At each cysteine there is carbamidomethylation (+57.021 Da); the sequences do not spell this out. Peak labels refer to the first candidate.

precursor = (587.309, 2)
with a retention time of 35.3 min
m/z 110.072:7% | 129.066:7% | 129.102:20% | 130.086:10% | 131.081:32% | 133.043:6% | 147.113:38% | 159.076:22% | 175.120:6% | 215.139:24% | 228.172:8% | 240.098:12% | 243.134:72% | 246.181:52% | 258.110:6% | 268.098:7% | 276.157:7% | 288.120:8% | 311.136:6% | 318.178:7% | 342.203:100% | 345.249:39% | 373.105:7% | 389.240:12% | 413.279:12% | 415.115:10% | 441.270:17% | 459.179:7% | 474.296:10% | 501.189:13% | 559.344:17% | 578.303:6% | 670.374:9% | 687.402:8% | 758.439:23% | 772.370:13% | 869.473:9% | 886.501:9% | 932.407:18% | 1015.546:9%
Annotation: 129.102 y1-H2O, 130.086 y1-NH3, 131.081 a2, 147.113 y1, 159.076 b2, 276.157 y2, 288.120 b3, 389.240 y3, 559.344 y5, 578.303 precursor-H2O²⁺, 670.374 y6-NH3, 687.402 y6, 758.439 y7, 869.473 y8-NH3, 886.501 y8, 1015.546 y9
Rank 1: SAEQAQGLLEK [99%]
Monoisotopic mass: 1172.6037 Da
Share of listed intensity explained: 34%
Bond coverage: 8 of 10
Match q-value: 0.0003
Source protein: Glutathione S-transferase kappa 1 (GSTK1, Q9Y2Q3)
Position in protein: 148-158
Taxon: Homo sapiens
Neutral mass: 1172.603 Da
Cleavage: one end was not made by the enzyme
Order not shown by the fragments: S1-A2, G7-L8

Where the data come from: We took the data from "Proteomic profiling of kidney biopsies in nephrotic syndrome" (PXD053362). Species sampled: Homo sapiens. The sample: material: laser-microdissected kidney biopsy tissue (FFPE); clinical group: idiopathic nephrotic syndrome. The digesting enzyme was trypsin. Recorded with HCD fragmentation (instrument: Orbitrap Exploris 480).